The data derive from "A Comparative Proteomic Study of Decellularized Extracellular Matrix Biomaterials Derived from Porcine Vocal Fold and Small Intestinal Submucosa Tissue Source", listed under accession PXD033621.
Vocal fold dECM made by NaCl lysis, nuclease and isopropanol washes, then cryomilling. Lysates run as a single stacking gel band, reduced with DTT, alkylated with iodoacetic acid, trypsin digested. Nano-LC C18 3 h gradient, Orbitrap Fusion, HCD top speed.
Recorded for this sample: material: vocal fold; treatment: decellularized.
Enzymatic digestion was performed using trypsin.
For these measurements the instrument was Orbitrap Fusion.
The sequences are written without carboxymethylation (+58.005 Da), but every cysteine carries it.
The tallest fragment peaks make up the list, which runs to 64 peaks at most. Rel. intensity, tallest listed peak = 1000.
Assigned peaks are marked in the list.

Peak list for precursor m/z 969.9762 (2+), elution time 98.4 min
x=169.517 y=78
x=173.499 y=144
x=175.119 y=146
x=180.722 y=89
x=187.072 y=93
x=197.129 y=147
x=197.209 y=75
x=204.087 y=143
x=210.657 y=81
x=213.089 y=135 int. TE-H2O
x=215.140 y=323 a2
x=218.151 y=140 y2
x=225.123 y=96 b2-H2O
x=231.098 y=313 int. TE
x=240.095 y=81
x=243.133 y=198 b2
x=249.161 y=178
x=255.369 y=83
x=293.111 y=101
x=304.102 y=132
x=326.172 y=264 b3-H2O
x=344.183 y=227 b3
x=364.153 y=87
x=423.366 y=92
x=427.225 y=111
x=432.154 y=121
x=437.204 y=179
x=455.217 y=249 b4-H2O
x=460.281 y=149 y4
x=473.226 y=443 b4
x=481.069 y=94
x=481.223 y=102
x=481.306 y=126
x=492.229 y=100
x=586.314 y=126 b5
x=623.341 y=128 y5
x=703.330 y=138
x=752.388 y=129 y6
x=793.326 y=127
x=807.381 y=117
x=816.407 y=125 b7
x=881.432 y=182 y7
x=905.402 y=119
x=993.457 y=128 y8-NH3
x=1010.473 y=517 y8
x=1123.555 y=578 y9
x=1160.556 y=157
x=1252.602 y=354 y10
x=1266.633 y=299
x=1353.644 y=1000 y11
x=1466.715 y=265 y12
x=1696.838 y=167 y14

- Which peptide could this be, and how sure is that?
  1. EITEITEIEEEYEIAK, 0.99